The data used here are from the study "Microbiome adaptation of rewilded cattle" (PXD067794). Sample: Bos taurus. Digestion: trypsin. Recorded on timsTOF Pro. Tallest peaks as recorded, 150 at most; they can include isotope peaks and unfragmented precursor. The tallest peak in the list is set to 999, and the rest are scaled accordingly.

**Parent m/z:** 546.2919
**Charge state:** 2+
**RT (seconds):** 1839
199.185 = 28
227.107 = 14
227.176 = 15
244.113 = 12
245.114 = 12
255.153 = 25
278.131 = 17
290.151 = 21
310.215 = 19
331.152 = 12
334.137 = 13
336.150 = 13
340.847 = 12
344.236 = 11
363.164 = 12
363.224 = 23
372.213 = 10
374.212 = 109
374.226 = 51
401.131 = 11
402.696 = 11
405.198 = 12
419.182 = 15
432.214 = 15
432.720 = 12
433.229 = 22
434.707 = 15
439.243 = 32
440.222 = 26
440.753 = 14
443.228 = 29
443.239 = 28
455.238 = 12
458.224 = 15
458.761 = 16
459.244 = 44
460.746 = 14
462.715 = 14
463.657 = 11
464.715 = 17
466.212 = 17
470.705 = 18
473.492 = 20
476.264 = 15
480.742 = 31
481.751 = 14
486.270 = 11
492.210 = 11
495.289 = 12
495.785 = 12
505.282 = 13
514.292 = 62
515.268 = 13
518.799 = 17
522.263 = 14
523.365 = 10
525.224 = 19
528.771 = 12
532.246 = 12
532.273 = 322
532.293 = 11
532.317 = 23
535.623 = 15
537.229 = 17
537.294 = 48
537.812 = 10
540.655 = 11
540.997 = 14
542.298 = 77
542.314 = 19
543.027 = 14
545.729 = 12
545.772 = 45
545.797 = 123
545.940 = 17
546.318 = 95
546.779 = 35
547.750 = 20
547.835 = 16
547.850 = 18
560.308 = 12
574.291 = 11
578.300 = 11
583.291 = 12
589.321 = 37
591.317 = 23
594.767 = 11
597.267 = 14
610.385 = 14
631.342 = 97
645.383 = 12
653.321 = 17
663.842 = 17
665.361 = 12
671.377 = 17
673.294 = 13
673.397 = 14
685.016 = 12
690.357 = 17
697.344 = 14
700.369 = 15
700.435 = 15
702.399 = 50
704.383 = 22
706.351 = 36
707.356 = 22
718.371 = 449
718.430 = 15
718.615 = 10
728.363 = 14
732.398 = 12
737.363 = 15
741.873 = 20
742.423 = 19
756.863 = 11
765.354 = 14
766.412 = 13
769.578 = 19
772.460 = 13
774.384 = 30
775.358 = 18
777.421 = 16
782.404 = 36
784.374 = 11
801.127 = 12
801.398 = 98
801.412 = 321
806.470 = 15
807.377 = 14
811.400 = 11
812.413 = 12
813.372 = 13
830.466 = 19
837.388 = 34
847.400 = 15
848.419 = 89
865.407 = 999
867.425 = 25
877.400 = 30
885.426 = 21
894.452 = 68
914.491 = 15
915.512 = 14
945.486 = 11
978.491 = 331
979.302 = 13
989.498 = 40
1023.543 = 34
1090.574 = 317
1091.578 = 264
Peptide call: IIM(+15.99)SVLEDR
Confidence in the match: confident, 99%
Modified residues: oxidation on M3; Elemental formula: C46H82N12O16S; Theoretical neutral mass: 1090.5692 Da; Error: +0.0 ppm; Share of listed intensity explained: 53%; From protein: Complement C2 (C2, Q3SYW2); Residues: 305-313; Species: Bos taurus; Residues the ladder does not order: D8-R9
Explained peaks: 290.151 -> y2 | 419.182 -> y3 | 532.273 -> y4 | 631.342 -> y5 | 718.371 -> y6 | 865.407 -> y7 | 978.491 -> y8 | 227.176 -> b2 | 374.212 -> b3 | 560.308 -> b5 | 673.397 -> b6 | 700.369 -> y6-H2O | 801.412 -> y7-CH4SO | 847.400 -> y7-H2O | 914.491 -> y8-CH4SO | 480.742 -> y8-H2O 2+ | 310.215 -> b3-CH4SO | 443.228 -> b4-H2O | 542.298 -> b5-H2O | 532.317 -> a5 | 514.292 -> precursor-CH4SO 2+ | 537.294 -> precursor-H2O 2+ | 1091.578 -> precursor